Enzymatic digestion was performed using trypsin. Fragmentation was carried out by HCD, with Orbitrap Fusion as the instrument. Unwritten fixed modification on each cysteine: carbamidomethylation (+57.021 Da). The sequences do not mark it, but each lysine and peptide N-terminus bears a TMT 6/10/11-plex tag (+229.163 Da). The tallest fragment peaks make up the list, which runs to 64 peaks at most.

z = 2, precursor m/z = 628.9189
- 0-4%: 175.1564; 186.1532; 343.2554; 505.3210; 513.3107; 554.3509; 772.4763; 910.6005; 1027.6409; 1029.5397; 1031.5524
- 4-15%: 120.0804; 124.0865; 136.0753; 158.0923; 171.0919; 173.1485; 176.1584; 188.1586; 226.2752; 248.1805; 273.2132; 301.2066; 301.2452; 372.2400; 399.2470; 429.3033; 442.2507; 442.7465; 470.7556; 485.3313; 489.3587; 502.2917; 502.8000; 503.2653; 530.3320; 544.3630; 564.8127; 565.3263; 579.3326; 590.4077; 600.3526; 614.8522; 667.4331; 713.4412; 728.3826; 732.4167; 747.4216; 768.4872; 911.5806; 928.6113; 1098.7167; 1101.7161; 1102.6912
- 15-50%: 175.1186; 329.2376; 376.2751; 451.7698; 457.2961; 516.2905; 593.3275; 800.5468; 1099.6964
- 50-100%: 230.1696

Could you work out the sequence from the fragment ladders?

The precursor appears at m/z 628.9189 with charge 2+; its neutral mass is 1255.823 Da.

The y series is read from the C-terminus and starts from water plus a proton (19.018):
y1 376.2751: +357.2573 = K(+229.16)
y2 489.3587: +113.0836 = L/I
y3 590.4077: +101.0490 = T
y5 800.5468: +210.1391 = a gap that could be L/I + P
y6 928.6113: +128.0645 = Q
MH+ minus the last y ion: 328.22 = V with the terminal +229.16

In the b series, reading runs from the N-terminus and begins at a proton (1.007):
b1 329.2376: +328.2303 = V with the terminal +229.16
b2 457.2961: +128.0585 = Q
b3 554.3509: +97.0548 = P
b4 667.4331: +113.0822 = L/I
b5 768.4872: +101.0541 = T
Subtracting water and the last b ion from MH+: 470.33 = a gap that could be K(+229.16) + L/I

Record: peptide VQPLTLK, matched; mass 1255.827 Da, calculated. Telling L from I takes more than these masses.

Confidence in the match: almost certain
Explained peaks:
230.17 → cleaved tag
301.25 → a1
329.24 → b1
376.28 → y1
429.30 → a2
457.30 → b2
489.36 → y2
554.35 → b3
590.41 → y3
667.43 → b4
768.49 → b5
800.55 → y5
910.60 → y6-H2O
911.58 → y6-NH3
928.61 → y6